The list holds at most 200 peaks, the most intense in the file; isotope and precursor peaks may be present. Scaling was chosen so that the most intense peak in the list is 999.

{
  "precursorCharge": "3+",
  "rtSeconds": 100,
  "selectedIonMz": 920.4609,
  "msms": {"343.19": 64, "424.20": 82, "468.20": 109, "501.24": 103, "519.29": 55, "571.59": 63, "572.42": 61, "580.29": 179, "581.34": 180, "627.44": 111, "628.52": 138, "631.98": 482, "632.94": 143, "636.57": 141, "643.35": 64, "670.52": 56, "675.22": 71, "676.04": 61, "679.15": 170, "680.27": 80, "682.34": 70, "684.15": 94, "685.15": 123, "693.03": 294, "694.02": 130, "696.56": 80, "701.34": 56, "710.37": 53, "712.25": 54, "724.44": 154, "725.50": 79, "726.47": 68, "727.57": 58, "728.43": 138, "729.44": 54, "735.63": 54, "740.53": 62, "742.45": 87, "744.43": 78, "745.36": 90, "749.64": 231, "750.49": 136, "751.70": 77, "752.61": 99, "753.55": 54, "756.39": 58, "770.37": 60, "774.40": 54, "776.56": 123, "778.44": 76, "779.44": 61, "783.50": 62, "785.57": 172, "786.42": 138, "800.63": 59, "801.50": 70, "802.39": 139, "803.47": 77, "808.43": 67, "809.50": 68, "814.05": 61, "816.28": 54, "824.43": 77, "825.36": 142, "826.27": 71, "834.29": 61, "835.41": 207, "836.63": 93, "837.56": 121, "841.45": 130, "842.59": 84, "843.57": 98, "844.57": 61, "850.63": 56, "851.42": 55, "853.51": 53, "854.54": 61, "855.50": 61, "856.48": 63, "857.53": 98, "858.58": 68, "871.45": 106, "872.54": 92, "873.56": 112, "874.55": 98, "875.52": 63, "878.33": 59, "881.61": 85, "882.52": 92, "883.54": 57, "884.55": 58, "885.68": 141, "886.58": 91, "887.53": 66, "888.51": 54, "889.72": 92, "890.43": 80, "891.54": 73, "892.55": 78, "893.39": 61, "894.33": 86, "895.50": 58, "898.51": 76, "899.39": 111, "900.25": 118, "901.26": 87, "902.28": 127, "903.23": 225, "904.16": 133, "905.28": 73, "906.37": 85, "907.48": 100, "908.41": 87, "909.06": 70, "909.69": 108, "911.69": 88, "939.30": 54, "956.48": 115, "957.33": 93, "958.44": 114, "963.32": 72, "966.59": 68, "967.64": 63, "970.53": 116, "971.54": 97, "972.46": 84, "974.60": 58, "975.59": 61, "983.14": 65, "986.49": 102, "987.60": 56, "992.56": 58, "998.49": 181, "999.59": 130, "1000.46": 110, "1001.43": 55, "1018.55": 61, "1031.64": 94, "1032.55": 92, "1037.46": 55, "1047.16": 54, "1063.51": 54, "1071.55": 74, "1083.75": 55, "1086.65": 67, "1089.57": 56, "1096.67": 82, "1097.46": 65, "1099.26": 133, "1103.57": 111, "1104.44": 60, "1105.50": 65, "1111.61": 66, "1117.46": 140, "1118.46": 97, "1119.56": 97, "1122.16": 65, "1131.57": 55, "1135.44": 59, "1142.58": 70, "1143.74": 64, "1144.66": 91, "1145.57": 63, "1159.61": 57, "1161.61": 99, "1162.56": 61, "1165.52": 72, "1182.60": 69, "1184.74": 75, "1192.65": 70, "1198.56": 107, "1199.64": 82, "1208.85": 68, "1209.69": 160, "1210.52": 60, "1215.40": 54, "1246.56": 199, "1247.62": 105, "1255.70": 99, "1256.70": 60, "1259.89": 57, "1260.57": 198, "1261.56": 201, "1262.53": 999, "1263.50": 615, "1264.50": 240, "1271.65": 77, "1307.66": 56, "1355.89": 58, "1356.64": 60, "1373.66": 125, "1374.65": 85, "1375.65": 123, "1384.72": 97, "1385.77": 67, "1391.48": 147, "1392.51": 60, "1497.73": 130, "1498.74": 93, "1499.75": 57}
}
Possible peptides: {"LRDLLISMELALEPSDDFNDEPVK": "very likely"}
PTMs: none; Calculated monoisotopic mass: 2758.3735 Da; Error: -4.6 ppm; Share of listed intensity explained: 21%; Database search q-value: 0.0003; Residues whose order the peaks leave open: L1-I6, S7-M8, N19-D20, P22-K24
Peak assignments:
343.19  y3
628.52  b11^2
631.98  y11^2
685.15  b12^2
701.34  y6
724.44  b6
725.50  b6 isotope
749.64  b13^2
841.45  b15^2
909.69  y16^2
956.48  b17^2
963.32  y8
1071.55  b9
1144.66  b20^2
1165.52  y10
1184.74  b10
1255.70  b11
1256.70  b11 isotope
1262.53  y11
1263.50  y11 isotope
1391.48  y12
1392.51  y12 isotope
1497.73  b13
1498.74  b13 isotope

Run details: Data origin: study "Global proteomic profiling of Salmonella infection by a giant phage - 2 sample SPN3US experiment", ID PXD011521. Protease: trypsin. What were the spectra measured on? LTQ Orbitrap Velos. Fragments were measured at unit resolution, so match them within 0.5 m/z.